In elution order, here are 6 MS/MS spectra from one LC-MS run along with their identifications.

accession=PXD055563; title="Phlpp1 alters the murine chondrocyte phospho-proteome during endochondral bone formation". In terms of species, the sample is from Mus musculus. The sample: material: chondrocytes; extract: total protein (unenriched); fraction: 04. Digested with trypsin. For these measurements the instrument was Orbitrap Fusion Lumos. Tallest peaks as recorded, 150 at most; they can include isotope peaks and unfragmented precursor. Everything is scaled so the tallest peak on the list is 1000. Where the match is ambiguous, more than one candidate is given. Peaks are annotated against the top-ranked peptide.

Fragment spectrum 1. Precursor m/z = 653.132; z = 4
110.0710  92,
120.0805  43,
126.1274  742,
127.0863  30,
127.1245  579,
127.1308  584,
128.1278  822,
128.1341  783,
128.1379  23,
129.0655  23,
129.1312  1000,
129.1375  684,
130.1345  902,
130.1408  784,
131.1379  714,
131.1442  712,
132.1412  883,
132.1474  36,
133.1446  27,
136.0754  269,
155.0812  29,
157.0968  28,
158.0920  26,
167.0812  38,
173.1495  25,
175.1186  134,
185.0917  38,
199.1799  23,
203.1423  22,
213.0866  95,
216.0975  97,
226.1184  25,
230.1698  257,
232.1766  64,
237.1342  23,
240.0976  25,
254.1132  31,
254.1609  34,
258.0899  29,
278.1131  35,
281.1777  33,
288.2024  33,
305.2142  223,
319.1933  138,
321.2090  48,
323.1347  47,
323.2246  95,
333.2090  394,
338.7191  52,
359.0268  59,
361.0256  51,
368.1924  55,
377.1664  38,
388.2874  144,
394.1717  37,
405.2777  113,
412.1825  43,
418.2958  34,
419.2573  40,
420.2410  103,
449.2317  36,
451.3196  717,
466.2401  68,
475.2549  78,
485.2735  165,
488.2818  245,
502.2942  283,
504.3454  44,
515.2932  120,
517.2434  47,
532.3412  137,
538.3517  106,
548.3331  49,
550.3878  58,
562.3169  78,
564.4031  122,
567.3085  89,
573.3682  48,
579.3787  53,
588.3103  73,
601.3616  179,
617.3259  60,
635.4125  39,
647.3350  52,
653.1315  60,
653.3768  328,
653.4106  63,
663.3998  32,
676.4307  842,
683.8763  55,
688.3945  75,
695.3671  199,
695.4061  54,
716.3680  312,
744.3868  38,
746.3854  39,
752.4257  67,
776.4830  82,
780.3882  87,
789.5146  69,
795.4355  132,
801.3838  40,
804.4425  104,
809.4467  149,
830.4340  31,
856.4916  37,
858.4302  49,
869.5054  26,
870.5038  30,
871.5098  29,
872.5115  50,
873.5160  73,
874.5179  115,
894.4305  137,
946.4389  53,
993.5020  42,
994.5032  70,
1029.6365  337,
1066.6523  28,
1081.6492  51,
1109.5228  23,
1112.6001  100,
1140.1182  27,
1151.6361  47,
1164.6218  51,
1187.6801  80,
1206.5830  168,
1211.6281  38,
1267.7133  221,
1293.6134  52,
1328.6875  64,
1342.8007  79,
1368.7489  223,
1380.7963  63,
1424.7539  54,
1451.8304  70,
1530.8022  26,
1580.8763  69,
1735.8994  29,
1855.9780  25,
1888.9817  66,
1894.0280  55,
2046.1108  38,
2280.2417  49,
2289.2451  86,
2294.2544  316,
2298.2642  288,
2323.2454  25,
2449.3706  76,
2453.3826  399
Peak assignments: 451.3196 y1 | 564.4031 y2 | 776.4830 y4 | 1029.6365 y6 | 1342.8007 y9 | 1081.6492 b4 | 1267.7133 b6 | 1380.7963 b7 | 1451.8304 b8 | 1580.8763 b9 | 2046.1108 b13 | 1855.9780 y14-NH3 | 653.1315 parent⁴⁺ | 870.5038 parent³⁺ | 305.2142 tag ion | 126.1274 tag reporter | 127.1245 tag reporter | 127.1308 tag reporter | 128.1278 tag reporter | 128.1341 tag reporter | 128.1379 tag reporter | 129.1312 tag reporter | 129.1375 tag reporter | 130.1345 tag reporter | 130.1408 tag reporter | 131.1379 tag reporter | 131.1442 tag reporter | 132.1412 tag reporter | 132.1474 tag reporter | 133.1446 tag reporter
Best hit: (+304.21)-K(+304.21)QSEADLAEPRPDLK(+304.21) (almost certain)
Modified residues: a TMTpro tag on the N-terminus, a TMTpro tag on K1 and a TMTpro tag on K15
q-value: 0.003

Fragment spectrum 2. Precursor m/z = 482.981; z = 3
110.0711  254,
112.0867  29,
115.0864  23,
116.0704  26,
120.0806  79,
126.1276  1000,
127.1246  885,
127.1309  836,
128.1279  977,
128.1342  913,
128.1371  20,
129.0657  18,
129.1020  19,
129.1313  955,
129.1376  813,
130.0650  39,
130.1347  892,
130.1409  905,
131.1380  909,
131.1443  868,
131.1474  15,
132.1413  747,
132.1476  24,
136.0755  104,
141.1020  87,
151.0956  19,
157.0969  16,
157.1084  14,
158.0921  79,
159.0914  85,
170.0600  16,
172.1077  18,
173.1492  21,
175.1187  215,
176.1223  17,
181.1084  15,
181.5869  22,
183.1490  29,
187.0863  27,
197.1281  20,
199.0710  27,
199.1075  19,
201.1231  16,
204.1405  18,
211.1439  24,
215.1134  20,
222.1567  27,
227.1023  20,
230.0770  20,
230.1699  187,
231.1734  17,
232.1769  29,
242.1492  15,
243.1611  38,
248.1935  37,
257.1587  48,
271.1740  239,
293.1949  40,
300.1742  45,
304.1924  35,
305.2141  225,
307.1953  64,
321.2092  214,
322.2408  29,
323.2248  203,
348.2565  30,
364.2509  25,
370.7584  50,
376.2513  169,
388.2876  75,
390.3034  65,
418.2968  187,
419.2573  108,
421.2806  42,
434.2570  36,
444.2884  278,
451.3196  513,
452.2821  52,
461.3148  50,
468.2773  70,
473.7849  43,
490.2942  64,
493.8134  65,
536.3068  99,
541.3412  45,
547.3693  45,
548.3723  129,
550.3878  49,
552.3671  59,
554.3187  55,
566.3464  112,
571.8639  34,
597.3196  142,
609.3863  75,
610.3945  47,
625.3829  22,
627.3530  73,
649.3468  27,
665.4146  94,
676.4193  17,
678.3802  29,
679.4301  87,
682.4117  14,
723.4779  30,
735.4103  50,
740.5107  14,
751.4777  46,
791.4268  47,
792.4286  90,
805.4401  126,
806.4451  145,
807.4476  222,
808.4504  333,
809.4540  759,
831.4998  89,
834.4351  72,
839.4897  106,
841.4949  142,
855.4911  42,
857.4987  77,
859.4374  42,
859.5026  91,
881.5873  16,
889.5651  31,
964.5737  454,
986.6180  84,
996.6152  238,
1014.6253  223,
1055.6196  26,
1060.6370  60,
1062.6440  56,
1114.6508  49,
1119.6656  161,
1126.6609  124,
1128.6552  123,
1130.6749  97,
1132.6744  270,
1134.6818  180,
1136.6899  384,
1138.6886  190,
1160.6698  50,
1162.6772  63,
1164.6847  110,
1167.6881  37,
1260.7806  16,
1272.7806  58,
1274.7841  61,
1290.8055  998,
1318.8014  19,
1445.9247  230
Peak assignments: 451.3196 y1 | 566.3464 y2 | 679.4301 y3 | 889.5651 y5 | 986.6180 y6 | 493.8134 y6²⁺ | 461.3148 b1 | 881.5873 b5 | 996.6152 b6 | 541.3412 b2-NH3 | 271.1740 b2-NH3²⁺ | 751.4777 b4-NH3 | 490.2942 b6-NH3²⁺ | 112.0867 imm. R-NH3 | 305.2141 tag ion | 126.1276 tag reporter | 127.1246 tag reporter | 127.1309 tag reporter | 128.1279 tag reporter | 128.1342 tag reporter | 128.1371 tag reporter | 129.1313 tag reporter | 129.1376 tag reporter | 130.1347 tag reporter | 130.1409 tag reporter | 131.1380 tag reporter | 131.1443 tag reporter | 131.1474 tag reporter | 132.1413 tag reporter | 132.1476 tag reporter
Best hit: (+304.21)-RPPLLDK(+304.21) (highly likely)
Modified residues: a TMTpro tag on the N-terminus and a TMTpro tag on K7
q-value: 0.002

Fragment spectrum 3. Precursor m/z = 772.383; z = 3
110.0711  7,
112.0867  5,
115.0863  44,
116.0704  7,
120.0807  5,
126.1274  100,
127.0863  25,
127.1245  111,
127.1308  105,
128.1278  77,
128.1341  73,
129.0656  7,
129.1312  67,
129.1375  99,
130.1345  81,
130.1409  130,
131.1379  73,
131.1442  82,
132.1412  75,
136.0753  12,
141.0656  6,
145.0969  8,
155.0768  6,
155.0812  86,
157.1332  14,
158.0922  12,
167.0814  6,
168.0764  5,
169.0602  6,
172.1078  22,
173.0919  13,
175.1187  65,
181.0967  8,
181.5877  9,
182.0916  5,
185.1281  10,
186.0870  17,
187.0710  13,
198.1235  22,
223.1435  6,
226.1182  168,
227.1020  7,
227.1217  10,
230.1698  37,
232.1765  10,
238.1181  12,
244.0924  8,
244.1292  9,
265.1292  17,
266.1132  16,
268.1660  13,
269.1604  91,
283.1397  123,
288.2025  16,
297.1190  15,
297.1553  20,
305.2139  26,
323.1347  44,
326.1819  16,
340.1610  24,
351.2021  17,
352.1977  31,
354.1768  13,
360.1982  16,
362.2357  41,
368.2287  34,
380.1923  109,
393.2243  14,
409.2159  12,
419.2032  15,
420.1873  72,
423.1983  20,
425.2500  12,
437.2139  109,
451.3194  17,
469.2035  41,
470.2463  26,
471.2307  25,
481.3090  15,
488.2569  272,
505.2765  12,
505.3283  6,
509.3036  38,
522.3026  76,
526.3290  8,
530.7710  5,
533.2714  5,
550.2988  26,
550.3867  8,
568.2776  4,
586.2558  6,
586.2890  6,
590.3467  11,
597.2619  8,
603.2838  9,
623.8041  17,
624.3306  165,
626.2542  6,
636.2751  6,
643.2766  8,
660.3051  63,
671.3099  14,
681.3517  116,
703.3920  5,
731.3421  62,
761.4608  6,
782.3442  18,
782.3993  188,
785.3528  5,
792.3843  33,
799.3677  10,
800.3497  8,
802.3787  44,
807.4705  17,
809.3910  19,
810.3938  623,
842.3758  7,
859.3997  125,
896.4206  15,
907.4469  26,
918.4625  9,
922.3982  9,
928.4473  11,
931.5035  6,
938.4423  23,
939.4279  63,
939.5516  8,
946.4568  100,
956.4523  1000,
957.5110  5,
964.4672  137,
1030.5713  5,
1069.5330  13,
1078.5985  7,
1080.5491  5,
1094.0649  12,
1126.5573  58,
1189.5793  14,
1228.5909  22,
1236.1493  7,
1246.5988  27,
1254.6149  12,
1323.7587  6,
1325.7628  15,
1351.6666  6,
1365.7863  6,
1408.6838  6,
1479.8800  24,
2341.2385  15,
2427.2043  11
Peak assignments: 175.1187 y1 | 360.1982 y3 | 488.2569 y4 | 603.2838 y5 | 660.3051 y6 | 731.3421 y7 | 802.3787 y8 | 859.3997 y9 | 956.4523 y10 | 1069.5330 y11 | 1126.5573 y12 | 1254.6149 y13 | 1351.6666 y14 | 1408.6838 y15 | 362.2357 b1 | 509.3036 b2 | 624.3306 b3 | 681.3517 b4 | 810.3938 b5 | 907.4469 b6 | 964.4672 b7 | 1189.5793 b9 | 1246.5988 b10 | 158.0922 y1-NH3 | 470.2463 y4-H2O | 471.2307 y4-NH3 | 586.2558 y5-NH3 | 643.2766 y6-NH3 | 785.3528 y8-NH3 | 842.3758 y9-NH3 | 938.4423 y10-H2O | 939.4279 y10-NH3 | 792.3843 b5-H2O | 946.4568 b7-H2O | 1228.5909 b10-H2O | 481.3090 a2 | 782.3993 a5 | 127.0863 PG-CO internal | 129.0656 GA internal | 155.0812 PG internal | 169.0602 GE-H2O internal | 186.0870 QG internal | 187.0710 GE internal | 198.1235 PQ-CO internal | 226.1182 PQ internal | 227.1020 EP internal | 244.0924 DQ internal | 268.1660 GIP internal | 283.1397 GPQ internal | 297.1553 PGAA internal | 340.1610 GPQG internal | 354.1768 PGAAG internal | 380.1923 PGPQ internal | 437.2139 PGPQG internal | 469.2035 PGAAGD internal | 550.2988 PGPQGI internal | 112.0867 imm. R-NH3 | 120.0807 imm. F | 305.2139 tag ion | 126.1274 tag reporter | 127.1245 tag reporter | 127.1308 tag reporter | 128.1278 tag reporter | 128.1341 tag reporter | 129.1312 tag reporter | 129.1375 tag reporter | 130.1345 tag reporter | 130.1409 tag reporter | 131.1379 tag reporter | 131.1442 tag reporter | 132.1412 tag reporter | 227.1217 PQ internal+i
Best hit: (+304.21)-GFDGEPGPQGIPGAAGDQGQR (almost certain)
Modified residues: a TMTpro tag on the N-terminus
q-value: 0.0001

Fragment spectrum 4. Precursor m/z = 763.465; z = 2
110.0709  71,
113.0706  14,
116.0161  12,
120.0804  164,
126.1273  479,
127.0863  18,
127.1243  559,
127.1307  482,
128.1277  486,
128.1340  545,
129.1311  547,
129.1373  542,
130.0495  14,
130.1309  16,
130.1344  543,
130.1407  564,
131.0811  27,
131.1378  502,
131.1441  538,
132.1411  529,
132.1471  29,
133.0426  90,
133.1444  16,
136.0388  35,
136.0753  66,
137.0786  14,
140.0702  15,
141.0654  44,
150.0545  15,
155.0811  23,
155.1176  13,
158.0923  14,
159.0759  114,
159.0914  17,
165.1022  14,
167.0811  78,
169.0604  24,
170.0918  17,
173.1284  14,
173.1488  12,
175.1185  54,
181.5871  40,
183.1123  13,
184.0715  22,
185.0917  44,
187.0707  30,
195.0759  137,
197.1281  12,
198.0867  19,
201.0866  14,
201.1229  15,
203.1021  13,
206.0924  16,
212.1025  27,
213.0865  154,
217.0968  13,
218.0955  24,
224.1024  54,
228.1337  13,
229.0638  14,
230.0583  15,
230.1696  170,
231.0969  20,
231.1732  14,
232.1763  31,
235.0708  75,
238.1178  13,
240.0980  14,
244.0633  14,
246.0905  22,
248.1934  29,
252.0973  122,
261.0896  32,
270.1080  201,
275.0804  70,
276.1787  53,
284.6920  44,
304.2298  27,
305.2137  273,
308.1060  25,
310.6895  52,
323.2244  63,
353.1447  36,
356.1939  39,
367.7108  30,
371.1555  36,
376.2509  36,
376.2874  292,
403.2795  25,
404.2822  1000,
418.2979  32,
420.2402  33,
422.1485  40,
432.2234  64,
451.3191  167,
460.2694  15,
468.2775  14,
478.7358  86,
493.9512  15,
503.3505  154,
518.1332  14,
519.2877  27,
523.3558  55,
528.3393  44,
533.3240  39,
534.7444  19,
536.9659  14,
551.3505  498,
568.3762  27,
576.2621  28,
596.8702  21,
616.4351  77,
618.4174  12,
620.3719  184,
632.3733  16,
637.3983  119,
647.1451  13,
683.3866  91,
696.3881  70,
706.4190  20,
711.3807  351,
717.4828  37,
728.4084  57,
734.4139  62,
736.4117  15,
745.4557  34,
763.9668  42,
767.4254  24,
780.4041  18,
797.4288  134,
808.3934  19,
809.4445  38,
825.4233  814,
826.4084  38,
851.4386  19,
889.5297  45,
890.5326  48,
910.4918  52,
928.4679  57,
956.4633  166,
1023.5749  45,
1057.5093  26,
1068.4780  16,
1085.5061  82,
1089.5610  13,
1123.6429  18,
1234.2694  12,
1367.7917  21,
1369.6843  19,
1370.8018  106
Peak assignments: 451.3191 y1 | 637.3983 y2 | 809.4445 y4 | 910.4918 y5 | 1023.5749 y6 | 404.2822 b1 | 503.3505 b2 | 616.4351 b3 | 717.4828 b4 | 889.5297 b6 | 620.3719 y2-NH3 | 734.4139 y3-H2O | 376.2874 a1 | 159.0914 imm. W | 305.2137 tag ion | 126.1273 tag reporter | 127.1243 tag reporter | 127.1307 tag reporter | 128.1277 tag reporter | 128.1340 tag reporter | 129.1311 tag reporter | 129.1373 tag reporter | 130.1309 tag reporter | 130.1344 tag reporter | 130.1407 tag reporter | 131.1378 tag reporter | 131.1441 tag reporter | 132.1411 tag reporter | 132.1471 tag reporter | 133.1444 tag reporter | 890.5326 b6+i
Best hit: (+304.21)-VVLTGDWK(+304.21) (almost certain)
Modified residues: a TMTpro tag on the N-terminus and a TMTpro tag on K8
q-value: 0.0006

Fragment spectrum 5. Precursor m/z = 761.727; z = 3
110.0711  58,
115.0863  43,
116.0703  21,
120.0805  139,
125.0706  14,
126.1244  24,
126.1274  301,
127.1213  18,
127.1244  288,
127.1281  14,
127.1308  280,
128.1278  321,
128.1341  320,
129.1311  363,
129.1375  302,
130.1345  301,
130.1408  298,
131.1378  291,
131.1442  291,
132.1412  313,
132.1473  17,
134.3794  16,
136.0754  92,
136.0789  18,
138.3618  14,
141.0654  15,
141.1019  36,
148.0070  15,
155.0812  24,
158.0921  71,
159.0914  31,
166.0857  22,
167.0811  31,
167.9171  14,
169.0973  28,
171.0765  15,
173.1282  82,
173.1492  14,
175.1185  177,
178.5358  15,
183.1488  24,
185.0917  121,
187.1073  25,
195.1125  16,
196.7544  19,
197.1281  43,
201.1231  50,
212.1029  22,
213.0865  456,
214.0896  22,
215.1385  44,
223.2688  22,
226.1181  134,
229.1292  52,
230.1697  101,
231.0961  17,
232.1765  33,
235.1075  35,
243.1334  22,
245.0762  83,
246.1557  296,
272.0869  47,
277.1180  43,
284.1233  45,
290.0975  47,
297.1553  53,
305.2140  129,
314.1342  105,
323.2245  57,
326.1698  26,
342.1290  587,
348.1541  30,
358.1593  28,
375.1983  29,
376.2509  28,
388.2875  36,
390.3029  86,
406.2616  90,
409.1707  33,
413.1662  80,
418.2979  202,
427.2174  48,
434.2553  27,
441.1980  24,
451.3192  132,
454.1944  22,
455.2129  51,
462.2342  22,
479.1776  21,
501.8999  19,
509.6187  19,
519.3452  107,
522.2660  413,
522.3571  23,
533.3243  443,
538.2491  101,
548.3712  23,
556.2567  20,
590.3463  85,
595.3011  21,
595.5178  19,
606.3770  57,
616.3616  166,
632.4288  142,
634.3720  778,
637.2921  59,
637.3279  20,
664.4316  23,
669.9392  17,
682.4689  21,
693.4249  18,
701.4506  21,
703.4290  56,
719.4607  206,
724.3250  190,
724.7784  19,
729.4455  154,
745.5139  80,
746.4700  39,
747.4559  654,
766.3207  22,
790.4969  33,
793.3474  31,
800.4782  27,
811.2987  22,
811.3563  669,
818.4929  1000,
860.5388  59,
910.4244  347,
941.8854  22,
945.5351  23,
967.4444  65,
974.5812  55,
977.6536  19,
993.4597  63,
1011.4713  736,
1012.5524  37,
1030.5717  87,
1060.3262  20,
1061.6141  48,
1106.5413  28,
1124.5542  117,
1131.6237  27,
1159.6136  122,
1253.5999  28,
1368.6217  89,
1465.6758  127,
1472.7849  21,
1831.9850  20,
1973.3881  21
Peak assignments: 175.1185 y1 | 246.1557 y2 | 375.1983 y3 | 522.2660 y4 | 637.2921 y5 | 724.3250 y6 | 811.3563 y7 | 910.4244 y8 | 1011.4713 y9 | 1124.5542 y10 | 1253.5999 y11 | 1368.6217 y12 | 1465.6758 y13 | 418.2979 b1 | 533.3243 b2 | 634.3720 b3 | 747.4559 b4 | 818.4929 b5 | 1030.5717 b7 | 1159.6136 b8 | 158.0921 y1-NH3 | 229.1292 y2-NH3 | 793.3474 y7-H2O | 993.4597 y9-H2O | 1106.5413 y10-H2O | 616.3616 b3-H2O | 729.4455 b4-H2O | 800.4782 b5-H2O | 1012.5524 b7-H2O | 390.3029 a1 | 606.3770 a3 | 719.4607 a4 | 790.4969 a5 | 1131.6237 a8 | 141.1019 AP-CO internal | 169.0973 AP internal | 173.1282 TV-CO internal | 185.0917 PD-CO internal | 187.1073 VS internal | 197.1281 TI-H2O internal | 201.1231 TV internal | 213.0865 PD internal | 215.1385 TI internal | 243.1334 EI internal | 245.0762 DE internal | 272.0869 SSD-H2O internal | 277.1180 FE internal | 284.1233 APD internal | 290.0975 SSD internal | 342.1290 PDE internal | 348.1541 FEA internal | 358.1593 DEI internal | 413.1662 APDE internal | 455.2129 PDEI internal | 479.1776 SDFE internal | 556.2567 PDEIT internal | 120.0805 imm. F | 305.2140 tag ion | 126.1244 tag reporter | 126.1274 tag reporter | 127.1213 tag reporter | 127.1244 tag reporter | 127.1281 tag reporter | 127.1308 tag reporter | 128.1278 tag reporter | 128.1341 tag reporter | 129.1311 tag reporter | 129.1375 tag reporter | 130.1345 tag reporter | 130.1408 tag reporter | 131.1378 tag reporter | 131.1442 tag reporter | 132.1412 tag reporter | 132.1473 tag reporter | 214.0896 PD internal+i
Best hit: (+304.21)-IDTIAPDEITVSSDFEAR (almost certain)
Modified residues: a TMTpro tag on the N-terminus
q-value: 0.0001

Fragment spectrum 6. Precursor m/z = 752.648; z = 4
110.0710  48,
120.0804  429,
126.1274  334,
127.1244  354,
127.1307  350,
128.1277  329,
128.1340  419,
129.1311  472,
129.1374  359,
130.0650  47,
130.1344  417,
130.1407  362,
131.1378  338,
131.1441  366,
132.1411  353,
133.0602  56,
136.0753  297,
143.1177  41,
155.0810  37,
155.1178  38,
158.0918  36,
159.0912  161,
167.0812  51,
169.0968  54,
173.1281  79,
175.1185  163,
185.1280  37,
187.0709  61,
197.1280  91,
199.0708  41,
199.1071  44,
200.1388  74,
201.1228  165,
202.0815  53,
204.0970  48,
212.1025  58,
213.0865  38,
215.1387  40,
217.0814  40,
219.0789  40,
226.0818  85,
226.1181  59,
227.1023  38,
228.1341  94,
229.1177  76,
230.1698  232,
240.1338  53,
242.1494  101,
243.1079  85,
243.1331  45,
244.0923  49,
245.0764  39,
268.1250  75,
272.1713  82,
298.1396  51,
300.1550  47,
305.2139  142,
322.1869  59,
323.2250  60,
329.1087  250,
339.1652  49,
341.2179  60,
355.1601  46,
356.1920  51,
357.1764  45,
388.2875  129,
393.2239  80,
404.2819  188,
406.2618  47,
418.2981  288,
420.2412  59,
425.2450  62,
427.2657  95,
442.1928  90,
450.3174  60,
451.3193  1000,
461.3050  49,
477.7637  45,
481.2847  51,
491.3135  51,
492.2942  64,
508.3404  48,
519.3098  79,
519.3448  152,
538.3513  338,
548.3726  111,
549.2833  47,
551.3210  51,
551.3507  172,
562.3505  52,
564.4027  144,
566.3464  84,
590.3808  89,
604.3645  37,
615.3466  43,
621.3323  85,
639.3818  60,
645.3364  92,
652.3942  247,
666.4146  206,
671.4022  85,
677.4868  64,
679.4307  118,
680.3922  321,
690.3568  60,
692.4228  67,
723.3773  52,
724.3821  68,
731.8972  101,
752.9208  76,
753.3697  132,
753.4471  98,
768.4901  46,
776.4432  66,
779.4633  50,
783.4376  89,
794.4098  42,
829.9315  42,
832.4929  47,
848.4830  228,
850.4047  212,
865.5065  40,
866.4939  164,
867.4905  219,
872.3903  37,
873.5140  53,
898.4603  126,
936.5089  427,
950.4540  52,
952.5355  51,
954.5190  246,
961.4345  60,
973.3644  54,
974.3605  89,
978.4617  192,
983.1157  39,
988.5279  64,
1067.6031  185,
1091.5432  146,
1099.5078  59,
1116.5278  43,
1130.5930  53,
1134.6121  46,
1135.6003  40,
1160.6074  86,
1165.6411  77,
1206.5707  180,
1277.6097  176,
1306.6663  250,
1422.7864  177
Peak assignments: 451.3193 y1 | 538.3513 y2 | 652.3942 y3 | 783.4376 y4 | 898.4603 y5 | 1116.5278 y7 | 418.2981 b1 | 519.3448 b2 | 666.4146 b3 | 867.4905 b5 | 954.5190 b6 | 1067.6031 b7 | 1422.7864 b10 | 1099.5078 y7-NH3 | 936.5089 b6-H2O | 242.1494 IAG internal | 341.2179 AGIV internal | 356.1920 LQN internal | 120.0804 imm. F | 305.2139 tag ion | 126.1274 tag reporter | 127.1244 tag reporter | 127.1307 tag reporter | 128.1277 tag reporter | 128.1340 tag reporter | 129.1311 tag reporter | 129.1374 tag reporter | 130.1344 tag reporter | 130.1407 tag reporter | 131.1378 tag reporter | 131.1441 tag reporter | 132.1411 tag reporter
Best hit: (+304.21)-ITFSNSLQNIAGIVESMDMNSK(+304.21) (almost certain)
Modified residues: a TMTpro tag on the N-terminus and a TMTpro tag on K22
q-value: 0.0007